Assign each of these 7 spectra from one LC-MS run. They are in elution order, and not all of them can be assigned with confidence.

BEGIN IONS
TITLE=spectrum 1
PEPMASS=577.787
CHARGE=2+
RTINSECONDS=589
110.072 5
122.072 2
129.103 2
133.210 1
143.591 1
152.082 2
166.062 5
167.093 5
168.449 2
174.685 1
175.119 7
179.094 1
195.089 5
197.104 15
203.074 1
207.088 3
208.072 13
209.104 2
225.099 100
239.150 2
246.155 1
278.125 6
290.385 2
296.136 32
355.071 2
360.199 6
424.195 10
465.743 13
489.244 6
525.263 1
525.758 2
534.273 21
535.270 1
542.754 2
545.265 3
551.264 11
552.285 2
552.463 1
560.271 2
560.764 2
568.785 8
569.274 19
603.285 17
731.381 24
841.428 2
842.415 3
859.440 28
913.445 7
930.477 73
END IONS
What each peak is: 110.072 [imm. H], 175.119 [y1], 197.104 [a2], 207.088 [b2-H2O], 209.104 [internal HA], 225.099 [b2], 246.155 [y2], 278.125 [b3-H2O], 296.136 [b3], 360.199 [y3], 424.195 [b4], 465.743 [y8²⁺], 489.244 [y4], 525.263 [y9-H2O²⁺], 525.758 [y9-NH3²⁺], 534.273 [y9²⁺], 552.285 [b5], 568.785 [precursor-H2O²⁺], 569.274 [precursor-NH3²⁺], 603.285 [y5], 731.381 [y6], 841.428 [y7-H2O], 842.415 [y7-NH3], 859.440 [y7], 913.445 [y8-NH3], 930.477 [y8]
Potential peptides:
#1 SHAQKNENAR: 99%

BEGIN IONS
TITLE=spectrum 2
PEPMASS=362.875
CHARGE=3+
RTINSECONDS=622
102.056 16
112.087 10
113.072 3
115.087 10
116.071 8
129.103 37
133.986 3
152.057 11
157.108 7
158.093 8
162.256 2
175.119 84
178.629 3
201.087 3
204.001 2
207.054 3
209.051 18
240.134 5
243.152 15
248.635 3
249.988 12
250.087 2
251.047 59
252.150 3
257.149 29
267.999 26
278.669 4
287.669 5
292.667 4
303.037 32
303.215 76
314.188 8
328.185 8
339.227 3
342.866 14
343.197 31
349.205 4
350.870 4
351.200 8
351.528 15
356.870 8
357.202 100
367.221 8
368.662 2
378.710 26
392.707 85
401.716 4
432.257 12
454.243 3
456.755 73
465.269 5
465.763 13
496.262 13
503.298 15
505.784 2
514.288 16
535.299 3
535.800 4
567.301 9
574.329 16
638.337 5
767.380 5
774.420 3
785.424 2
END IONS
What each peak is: 102.056 [imm. E], 112.087 [imm. R-NH3], 157.108 [b2²⁺], 158.093 [y1-NH3], 175.119 [y1], 201.087 [internal AE], 248.635 [b4-NH3²⁺], 252.150 [y4²⁺], 257.149 [b4²⁺], 287.669 [y5²⁺], 292.667 [b5²⁺], 303.215 [y2], 328.185 [b6²⁺], 356.870 [precursor-H2O³⁺], 357.202 [precursor-NH3³⁺], 367.221 [b3-NH3], 392.707 [b7²⁺], 432.257 [y3], 456.755 [b8²⁺], 465.763 [y8²⁺], 496.262 [b4-NH3], 503.298 [y4], 567.301 [b5-NH3], 574.329 [y5], 638.337 [b6-NH3], 767.380 [b7-NH3], 774.420 [y7]
Potential peptides:
#1 RRAEAAEKR: 90%

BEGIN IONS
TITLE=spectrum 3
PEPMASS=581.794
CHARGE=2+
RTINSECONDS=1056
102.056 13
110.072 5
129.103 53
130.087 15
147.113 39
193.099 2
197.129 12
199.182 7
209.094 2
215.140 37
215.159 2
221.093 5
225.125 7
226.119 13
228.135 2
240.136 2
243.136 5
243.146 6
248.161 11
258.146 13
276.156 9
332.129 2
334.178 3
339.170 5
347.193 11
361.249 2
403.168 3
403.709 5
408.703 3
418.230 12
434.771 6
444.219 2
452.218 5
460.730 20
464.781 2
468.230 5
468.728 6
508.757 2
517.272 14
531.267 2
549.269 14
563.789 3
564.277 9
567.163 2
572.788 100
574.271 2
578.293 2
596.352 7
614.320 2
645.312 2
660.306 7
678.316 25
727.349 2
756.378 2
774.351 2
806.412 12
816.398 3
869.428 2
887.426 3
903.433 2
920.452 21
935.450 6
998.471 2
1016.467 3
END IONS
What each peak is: 102.056 [a1], 129.103 [y1-H2O], 130.087 [y1-NH3], 147.113 [y1], 215.140 [a2], 225.125 [b2-H2O], 228.135 [internal LN], 243.136 [b2], 243.146 [internal NK], 258.146 [y2-H2O], 276.156 [y2], 332.129 [internal EMA], 339.170 [b3-H2O], 347.193 [y3], 403.168 [internal EMAA], 403.709 [y7²⁺], 408.703 [b7²⁺], 418.230 [y4], 444.219 [b8²⁺], 452.218 [y8-NH3²⁺], 460.730 [y8²⁺], 508.757 [y9-NH3²⁺], 517.272 [y9²⁺], 531.267 [y5-H2O], 549.269 [y5], 572.788 [precursor-H2O²⁺], 614.320 [b5], 660.306 [y6-H2O], 678.316 [y6], 727.349 [b6-H2O], 806.412 [y7], 816.398 [b7], 869.428 [b8-H2O], 887.426 [b8], 903.433 [y8-NH3], 920.452 [y8], 998.471 [b9-H2O], 1016.467 [b9]
Potential peptides:
#1 ELNKEMAAEK: 99%

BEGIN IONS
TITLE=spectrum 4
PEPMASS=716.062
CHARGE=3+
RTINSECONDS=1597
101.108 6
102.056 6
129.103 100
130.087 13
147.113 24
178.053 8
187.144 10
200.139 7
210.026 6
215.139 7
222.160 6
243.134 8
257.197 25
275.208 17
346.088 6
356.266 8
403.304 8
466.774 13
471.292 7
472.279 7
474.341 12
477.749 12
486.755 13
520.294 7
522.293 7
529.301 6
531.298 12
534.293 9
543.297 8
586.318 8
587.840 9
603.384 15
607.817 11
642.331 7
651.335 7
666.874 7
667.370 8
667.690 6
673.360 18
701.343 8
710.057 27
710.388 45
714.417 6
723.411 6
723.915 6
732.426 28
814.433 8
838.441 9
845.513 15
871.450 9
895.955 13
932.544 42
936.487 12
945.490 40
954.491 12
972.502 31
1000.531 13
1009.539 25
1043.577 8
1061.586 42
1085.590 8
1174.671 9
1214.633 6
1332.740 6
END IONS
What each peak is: 101.108 [a1], 102.056 [imm. E], 129.103 [b2²⁺], 130.087 [y1-NH3], 147.113 [y1], 187.144 [internal TI-CO], 200.139 [internal AK], 215.139 [internal TI], 243.134 [internal IE], 257.197 [b2], 275.208 [y2], 346.088 [internal DDD], 356.266 [b3], 403.304 [y3], 466.774 [y8²⁺], 471.292 [b4], 474.341 [y4], 477.749 [b9-H2O²⁺], 486.755 [b9²⁺], 522.293 [y9-H2O²⁺], 531.298 [y9²⁺], 534.293 [b10-H2O²⁺], 543.297 [b10²⁺], 586.318 [b5], 587.840 [y10²⁺], 603.384 [y5], 607.817 [b11²⁺], 642.331 [b12-H2O²⁺], 651.335 [b12²⁺], 666.874 [y12²⁺], 667.370 [y12²⁺ isotope], 673.360 [y18³⁺], 701.343 [b6], 710.057 [precursor-H2O³⁺], 710.388 [precursor-NH3³⁺], 714.417 [y6-H2O], 723.411 [y13²⁺], 723.915 [y13²⁺ isotope], 732.426 [y6], 814.433 [b7], 838.441 [y15²⁺], 845.513 [y7], 871.450 [b8], 895.955 [y16²⁺], 932.544 [y8], 936.487 [b17²⁺], 945.490 [y17²⁺], 954.491 [b9-H2O], 972.502 [b9], 1000.531 [b18²⁺], 1009.539 [y18²⁺], 1043.577 [y9-H2O], 1061.586 [y9], 1085.590 [b10], 1174.671 [y10], 1214.633 [b11], 1332.740 [y12]
Potential peptides:
#1 KKVDDDLGTIESLEEAKKK: 99%

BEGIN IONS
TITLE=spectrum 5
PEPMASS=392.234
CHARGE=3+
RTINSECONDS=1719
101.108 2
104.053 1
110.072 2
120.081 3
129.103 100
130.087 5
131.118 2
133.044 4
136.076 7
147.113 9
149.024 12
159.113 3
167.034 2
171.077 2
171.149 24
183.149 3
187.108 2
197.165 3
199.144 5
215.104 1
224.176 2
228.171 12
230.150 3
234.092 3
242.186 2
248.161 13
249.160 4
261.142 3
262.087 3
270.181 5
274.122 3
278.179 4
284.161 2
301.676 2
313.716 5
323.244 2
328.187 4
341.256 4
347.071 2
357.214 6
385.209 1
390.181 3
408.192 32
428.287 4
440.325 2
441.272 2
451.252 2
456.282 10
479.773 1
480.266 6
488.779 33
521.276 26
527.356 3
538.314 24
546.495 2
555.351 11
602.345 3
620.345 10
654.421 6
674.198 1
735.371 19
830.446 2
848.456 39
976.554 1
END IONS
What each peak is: 101.108 [imm. K], 129.103 [y1-H2O], 130.087 [y1-NH3], 133.044 [imm. C(cam)], 147.113 [y1], 171.149 [a2], 187.108 [internal DV-CO], 199.144 [b2], 215.104 [internal DV], 228.171 [internal VK], 230.150 [y2-H2O], 234.092 [internal C[+57.0215]T-CO], 242.186 [internal KL], 248.161 [y2], 261.142 [y4²⁺], 262.087 [internal C[+57.0215]T], 274.122 [internal LC[+57.0215]], 278.179 [b5²⁺], 328.187 [internal LDV], 341.256 [internal VKL], 357.214 [internal KLD], 390.181 [y3-H2O], 408.192 [y3], 440.325 [b4], 441.272 [internal LDVL], 456.282 [internal VKLD], 479.773 [y8-H2O²⁺], 480.266 [y8-NH3²⁺], 488.779 [y8²⁺], 521.276 [y4], 527.356 [a5], 538.314 [y9²⁺], 555.351 [b5], 620.345 [y5], 654.421 [b6], 735.371 [y6], 830.446 [y7-H2O], 848.456 [y7], 976.554 [y8]
Potential peptides:
#1 VVKLDVLC[+57.0215]TK: 99%

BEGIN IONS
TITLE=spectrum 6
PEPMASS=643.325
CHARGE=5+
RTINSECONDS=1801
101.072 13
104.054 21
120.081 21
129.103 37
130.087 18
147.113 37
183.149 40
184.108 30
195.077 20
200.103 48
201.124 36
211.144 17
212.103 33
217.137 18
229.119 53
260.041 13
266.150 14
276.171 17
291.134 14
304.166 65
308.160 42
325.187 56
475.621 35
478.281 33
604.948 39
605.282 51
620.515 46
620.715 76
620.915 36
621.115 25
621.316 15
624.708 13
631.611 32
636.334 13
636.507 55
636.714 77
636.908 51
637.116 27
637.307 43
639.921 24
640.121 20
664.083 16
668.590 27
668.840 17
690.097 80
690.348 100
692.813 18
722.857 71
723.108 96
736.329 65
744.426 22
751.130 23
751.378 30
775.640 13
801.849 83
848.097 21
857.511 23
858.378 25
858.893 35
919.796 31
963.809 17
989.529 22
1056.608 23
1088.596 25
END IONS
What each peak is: 101.072 [imm. Q], 104.054 [imm. M], 120.081 [imm. F], 129.103 [y1-H2O], 130.087 [y1-NH3], 147.113 [y1], 184.108 [a2], 195.077 [b2-NH3], 212.103 [b2], 276.171 [y2-H2O], 308.160 [b3-NH3], 325.187 [b3], 478.281 [y12³⁺], 620.515 [y26⁵⁺], 620.715 [y26⁵⁺ isotope], 620.915 [y26⁵⁺ 2nd isotope], 621.115 [y26⁵⁺ 3rd isotope], 639.921 [precursor-NH3⁵⁺], 640.121 [precursor-NH3⁵⁺ isotope], 848.097 [y21³⁺], 919.796 [y23³⁺]
Potential peptides:
#1 NPIMSQC[+57.0215]FDRSELSDKKRPETVATQFK: 60%

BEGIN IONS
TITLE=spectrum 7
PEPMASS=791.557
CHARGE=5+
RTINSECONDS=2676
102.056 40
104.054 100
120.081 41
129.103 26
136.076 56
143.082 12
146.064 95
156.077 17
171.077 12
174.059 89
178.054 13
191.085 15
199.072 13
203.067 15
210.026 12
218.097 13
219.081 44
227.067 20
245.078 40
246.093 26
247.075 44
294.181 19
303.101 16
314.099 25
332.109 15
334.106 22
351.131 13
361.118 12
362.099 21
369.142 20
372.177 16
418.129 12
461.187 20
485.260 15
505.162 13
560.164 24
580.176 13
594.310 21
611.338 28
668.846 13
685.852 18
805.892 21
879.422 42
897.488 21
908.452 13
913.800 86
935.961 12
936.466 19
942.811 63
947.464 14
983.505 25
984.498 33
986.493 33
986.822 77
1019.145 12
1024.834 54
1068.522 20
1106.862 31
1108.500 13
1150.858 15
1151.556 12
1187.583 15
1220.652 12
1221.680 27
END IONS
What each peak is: 102.056 [imm. E], 104.054 [imm. M], 120.081 [imm. F], 129.103 [y1-H2O], 136.076 [imm. Y], 146.064 [a1], 174.059 [b1], 191.085 [internal SM-CO], 203.067 [internal DS], 219.081 [internal SM], 227.067 [internal ED-H2O], 245.078 [internal ED], 247.075 [internal MD], 294.181 [y2], 303.101 [b2], 314.099 [internal EDS-H2O], 332.109 [internal EDS], 334.106 [internal DSM], 418.129 [b3], 505.162 [b4], 594.310 [y4], 805.892 [y13²⁺], 879.422 [y14²⁺], 913.800 [y22³⁺], 935.961 [y15²⁺], 936.466 [y15²⁺ isotope], 942.811 [y23³⁺], 986.493 [y24³⁺], 986.822 [y24³⁺ isotope], 1024.834 [y25³⁺], 1068.522 [y26³⁺], 1106.862 [y27³⁺]
Potential peptides:
#1 [+42.0106]-MEDSMDMDMSPLRPQNYLFGC[+57.0215]ELKADKDYHFK: 90%

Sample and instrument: organism=Homo sapiens. Enzyme: trypsin. Fragmentation by HCD.